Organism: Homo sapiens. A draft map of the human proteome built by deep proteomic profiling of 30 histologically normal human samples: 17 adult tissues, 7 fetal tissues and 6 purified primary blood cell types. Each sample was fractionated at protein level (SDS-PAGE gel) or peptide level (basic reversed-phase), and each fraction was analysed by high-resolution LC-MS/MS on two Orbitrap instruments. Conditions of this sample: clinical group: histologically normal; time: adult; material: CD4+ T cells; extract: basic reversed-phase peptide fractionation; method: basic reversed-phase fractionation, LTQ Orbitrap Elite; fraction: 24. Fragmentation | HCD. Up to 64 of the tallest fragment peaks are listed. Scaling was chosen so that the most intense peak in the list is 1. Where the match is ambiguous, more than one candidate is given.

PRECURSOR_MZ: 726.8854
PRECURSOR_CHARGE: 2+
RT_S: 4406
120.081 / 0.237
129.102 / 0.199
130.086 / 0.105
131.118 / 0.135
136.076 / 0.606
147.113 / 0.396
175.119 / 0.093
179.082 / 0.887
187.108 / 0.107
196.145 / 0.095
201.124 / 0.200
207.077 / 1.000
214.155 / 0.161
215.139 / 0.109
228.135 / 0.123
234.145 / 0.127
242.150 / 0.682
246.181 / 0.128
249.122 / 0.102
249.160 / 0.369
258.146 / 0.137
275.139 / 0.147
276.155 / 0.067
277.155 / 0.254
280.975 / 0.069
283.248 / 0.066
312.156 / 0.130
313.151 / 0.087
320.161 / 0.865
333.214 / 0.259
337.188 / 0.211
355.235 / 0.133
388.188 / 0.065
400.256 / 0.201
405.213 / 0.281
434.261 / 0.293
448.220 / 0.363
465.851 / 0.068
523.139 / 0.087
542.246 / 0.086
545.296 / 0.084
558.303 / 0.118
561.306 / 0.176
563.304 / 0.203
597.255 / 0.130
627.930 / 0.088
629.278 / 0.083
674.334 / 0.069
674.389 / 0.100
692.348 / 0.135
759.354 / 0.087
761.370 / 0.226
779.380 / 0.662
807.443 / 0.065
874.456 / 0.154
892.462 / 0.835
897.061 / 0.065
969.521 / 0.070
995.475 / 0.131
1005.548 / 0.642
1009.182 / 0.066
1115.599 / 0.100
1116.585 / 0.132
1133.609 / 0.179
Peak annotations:
- y1-H2O, 129.102
- y1-NH3, 130.086
- immonium Y, 136.076
- y1, 147.113
- a1, 179.082
- int. SV, 187.108
- int. LS, 201.124
- b1, 207.077
- int. LQ-CO, 214.155
- int. LQ, 242.150
- y2, 246.181
- b2, 320.161
- y3, 333.214
- int. LQI, 355.235
- y4, 434.261
- b3, 448.220
- y5-H2O, 545.296
- y10-H2O(2+), 558.303
- b4, 561.306
- y5, 563.304
- y6-H2O, 674.334
- b5, 674.389
- y6, 692.348
- y7-H2O, 761.370
- y7, 779.380
- y8-H2O, 874.456
- y8, 892.462
- y9, 1005.548
- y10-H2O, 1115.599
- y10-NH3, 1116.585
- y10, 1133.609
Sequences that fit:
1. (carb)-YLQILSEETSVK - 99%
Modified residues: carbamylation on the N-terminus
Chemical formula: C64H105N15O23
Matched intensity: 71%
Bonds covered: 11 of 11
Protein match: Interferon-induced, double-stranded RNA-activated protein kinase (EIF2AK2, P19525)
Residues: 162-173
Organism: Homo sapiens
Measured neutral mass: 1451.756 Da